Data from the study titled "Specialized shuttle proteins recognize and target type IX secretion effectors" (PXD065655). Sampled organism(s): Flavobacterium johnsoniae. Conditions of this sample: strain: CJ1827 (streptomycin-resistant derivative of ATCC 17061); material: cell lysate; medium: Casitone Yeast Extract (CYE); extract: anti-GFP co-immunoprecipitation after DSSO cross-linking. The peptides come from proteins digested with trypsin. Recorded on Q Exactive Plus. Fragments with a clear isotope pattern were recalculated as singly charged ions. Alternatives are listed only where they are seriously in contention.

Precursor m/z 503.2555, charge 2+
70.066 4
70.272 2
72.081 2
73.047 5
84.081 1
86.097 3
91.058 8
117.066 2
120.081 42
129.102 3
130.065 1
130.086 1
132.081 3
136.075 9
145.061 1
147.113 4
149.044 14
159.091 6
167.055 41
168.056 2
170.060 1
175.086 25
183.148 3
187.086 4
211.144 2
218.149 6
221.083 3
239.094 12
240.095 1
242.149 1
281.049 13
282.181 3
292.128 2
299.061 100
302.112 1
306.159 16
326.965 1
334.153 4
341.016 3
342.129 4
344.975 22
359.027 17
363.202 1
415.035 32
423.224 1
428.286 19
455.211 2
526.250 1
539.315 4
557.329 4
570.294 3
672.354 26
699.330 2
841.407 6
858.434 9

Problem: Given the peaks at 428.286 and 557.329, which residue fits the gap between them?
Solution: Gap of 129.043 observed, consistent with residue mass 129.043 for glutamate (E).

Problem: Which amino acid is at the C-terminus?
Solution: K (lysine).

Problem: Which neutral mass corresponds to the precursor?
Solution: 1004.496 Da; that is (m/z − 1.00728) times 2.

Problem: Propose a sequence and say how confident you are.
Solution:
#1 FWDEPIAK (high)

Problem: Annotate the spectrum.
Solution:
147.11 y1
218.15 y2
428.29 y4
557.33 y5
672.35 y6
858.43 y7
334.15 b2
129.10 y1-H2O
130.09 y1-NH3
539.32 y5-H2O
841.41 y7-NH3
306.16 a2
282.18 PIA internal
342.13 DEP internal
455.21 DEPI internal
70.07 immonium P
84.08 immonium K-NH3
86.10 immonium L/I
120.08 immonium F
159.09 immonium W

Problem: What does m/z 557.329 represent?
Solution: The m/z 557.329 peak is y5, meaning the last 5 residues (EPIAK), charge 1+.

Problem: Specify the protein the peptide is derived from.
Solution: Thiol:disulfide interchange protein (BKM63_21270, A0A1J7CJW6), residues 64 to 71 (shared; other genes: 1).

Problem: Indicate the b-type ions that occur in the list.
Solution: b2.